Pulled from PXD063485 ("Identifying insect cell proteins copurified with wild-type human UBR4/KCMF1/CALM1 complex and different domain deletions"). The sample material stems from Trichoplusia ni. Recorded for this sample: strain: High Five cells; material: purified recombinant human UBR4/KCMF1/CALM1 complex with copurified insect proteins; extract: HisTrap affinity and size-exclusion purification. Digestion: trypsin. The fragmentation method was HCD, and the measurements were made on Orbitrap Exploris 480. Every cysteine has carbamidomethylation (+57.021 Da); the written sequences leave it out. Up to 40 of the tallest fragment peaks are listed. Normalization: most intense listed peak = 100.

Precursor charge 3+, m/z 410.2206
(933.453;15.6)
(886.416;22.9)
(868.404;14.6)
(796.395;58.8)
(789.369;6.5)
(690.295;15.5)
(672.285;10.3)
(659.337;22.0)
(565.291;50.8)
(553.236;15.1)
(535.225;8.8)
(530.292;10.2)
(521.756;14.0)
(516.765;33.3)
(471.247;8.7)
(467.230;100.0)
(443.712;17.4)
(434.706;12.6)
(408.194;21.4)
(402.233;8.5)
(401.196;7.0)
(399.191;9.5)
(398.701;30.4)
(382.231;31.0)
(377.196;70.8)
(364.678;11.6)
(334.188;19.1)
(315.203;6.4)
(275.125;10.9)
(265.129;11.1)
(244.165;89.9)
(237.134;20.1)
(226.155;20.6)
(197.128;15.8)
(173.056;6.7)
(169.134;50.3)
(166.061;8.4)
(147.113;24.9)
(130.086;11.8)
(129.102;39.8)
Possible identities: {"VPVHHEQSAPK": 0.99}
Mods: none
Chemical formula: C54H85N17O16
Calculated monoisotopic mass: 1227.6360 Da
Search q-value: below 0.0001
Measured neutral mass: 1227.640 Da
Peak assignments: 147.113 y1, 244.165 y2, 315.203 y3, 402.233 y4, 530.292 y5, 659.337 y6, 796.395 y7, 398.701 y7++, 933.453 y8, 467.230 y8++, 516.765 y9++, 565.291 y10++, 377.196 y10+++, 197.128 b2, 129.102 y1-H2O, 130.086 y1-NH3, 226.155 y2-H2O, 169.134 a2, 237.134 internal VH, 275.125 internal HH, 334.188 internal PVH, 471.247 internal PVHH